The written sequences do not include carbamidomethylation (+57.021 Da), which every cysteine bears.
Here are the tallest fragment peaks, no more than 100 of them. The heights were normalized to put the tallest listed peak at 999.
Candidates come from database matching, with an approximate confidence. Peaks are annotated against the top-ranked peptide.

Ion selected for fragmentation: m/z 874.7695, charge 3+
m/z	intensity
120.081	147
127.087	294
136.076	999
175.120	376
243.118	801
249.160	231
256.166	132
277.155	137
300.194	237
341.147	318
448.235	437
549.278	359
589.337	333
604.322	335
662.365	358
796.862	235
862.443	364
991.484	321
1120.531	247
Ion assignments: immonium Y = 136.076, y1+ = 175.120, a2+ = 249.160, int AAI = 256.166, b2+ = 277.155, int PGGE = 341.147, y3+ = 448.235, y4+ = 549.278, b6+ = 589.337, y5+ = 662.365, y7+ = 862.443, y8+ = 991.484, y9+ = 1120.531
Peptide candidates:
#1 LYVAAAIIESPGGEMEEAELTSWR (prob. 0.90)
PTMs: none
Matched intensity: 69%
Bond coverage: 9 of 23
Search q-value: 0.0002
Source protein: C4a anaphylatoxin (LOC100059239, A0A9L0R7H5)
Species: Equus caballus
Neutral mass: 2621.287 Da
Order not shown by the fragments: L1-Y2, V3-A6, I7-M15, A18-E19, S22-W23

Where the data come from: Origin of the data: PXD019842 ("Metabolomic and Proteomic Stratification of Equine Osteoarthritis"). The sample was obtained from Equus caballus. Experimental condition: material: synovial fluid; extract: ProteoMiner depleted. Digest: trypsin. The instrument was Q Exactive.